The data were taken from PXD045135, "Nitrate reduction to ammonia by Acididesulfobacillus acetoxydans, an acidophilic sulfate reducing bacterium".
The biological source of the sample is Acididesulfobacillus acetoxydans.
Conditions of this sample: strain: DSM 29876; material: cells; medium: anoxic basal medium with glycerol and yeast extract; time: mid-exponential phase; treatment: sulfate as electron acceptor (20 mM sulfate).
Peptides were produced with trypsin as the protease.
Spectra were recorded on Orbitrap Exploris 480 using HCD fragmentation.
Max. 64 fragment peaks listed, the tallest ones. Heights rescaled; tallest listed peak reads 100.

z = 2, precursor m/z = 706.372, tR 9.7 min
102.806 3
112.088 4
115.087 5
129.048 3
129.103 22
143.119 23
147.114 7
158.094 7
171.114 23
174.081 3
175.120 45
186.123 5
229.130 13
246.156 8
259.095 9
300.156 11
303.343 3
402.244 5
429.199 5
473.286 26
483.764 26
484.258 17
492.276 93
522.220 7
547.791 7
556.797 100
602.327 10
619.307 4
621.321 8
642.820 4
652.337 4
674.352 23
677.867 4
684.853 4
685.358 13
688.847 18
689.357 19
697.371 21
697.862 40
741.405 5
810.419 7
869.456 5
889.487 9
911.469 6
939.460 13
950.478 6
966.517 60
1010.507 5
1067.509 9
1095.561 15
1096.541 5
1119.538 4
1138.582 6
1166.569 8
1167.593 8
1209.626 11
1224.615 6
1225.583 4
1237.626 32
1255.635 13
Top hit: GLEEPQREAGVAR
Match probability: 0.99
Other contenders: none
Elemental formula: C58H98N20O21
Share of listed intensity explained: 76%
Backbone bonds with an ion: 10 of 12
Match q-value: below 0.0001
Residues whose order the peaks leave open: P5-R7
Explained peaks: 175.120 y1, 246.156 y2, 402.244 y4, 473.286 y5, 602.327 y6, 492.276 y9++, 556.797 y10++, 621.321 y11++, 677.867 y12++, 171.114 b2, 300.156 b3, 429.199 b4, 810.419 b7, 939.460 b8, 1010.507 b9, 1067.509 b10, 1166.569 b11, 1237.626 b12, 619.307 b12++, 158.094 y1-NH3, 229.130 y2-NH3, 741.405 y7-NH3, 869.456 y8-NH3, 966.517 y9-NH3, 483.764 y9-NH3++, 1095.561 y10-NH3, 547.791 y10-H2O++, 1224.615 y11-NH3, 143.119 a2, 911.469 a8, 1209.626 a12, 697.371 precursor-H2O++, 697.862 precursor-NH3++, 259.095 int(EE), 112.088 immonium R-NH3